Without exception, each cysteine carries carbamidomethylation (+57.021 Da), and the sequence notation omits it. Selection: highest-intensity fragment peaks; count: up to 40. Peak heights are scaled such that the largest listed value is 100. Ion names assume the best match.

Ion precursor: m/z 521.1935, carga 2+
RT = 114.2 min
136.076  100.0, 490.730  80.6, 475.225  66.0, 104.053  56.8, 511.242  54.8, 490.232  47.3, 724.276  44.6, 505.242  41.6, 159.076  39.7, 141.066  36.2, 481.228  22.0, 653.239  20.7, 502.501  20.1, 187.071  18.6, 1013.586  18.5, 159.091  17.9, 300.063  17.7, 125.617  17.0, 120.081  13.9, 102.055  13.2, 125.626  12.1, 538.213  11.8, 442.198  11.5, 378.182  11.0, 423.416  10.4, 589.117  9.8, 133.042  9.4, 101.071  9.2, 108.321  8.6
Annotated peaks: y3 (378.182), y4 (538.213), y5 (653.239), y6 (724.276), b2 (187.071), a2 (159.076), immonium E (102.055), immonium M (104.053), immonium C(cam) (133.042)
Proposed peptide: GEMADCCAK, 99%
Modifications: only the fixed ones
Theoretical neutral mass: 1040.3725 Da
Share of listed intensity explained: 27%
Order not fixed by the main ion series: G1-E2, C7-K9

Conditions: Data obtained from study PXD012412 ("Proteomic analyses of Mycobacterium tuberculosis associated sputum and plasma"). Species in the dataset: Mycobacterium tuberculosis and Homo sapiens. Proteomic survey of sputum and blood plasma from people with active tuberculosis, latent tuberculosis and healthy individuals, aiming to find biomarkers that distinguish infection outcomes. The sample: extract: FASP tryptic digest. Digestion was done with trypsin. Spectra were recorded on Q Exactive using HCD fragmentation.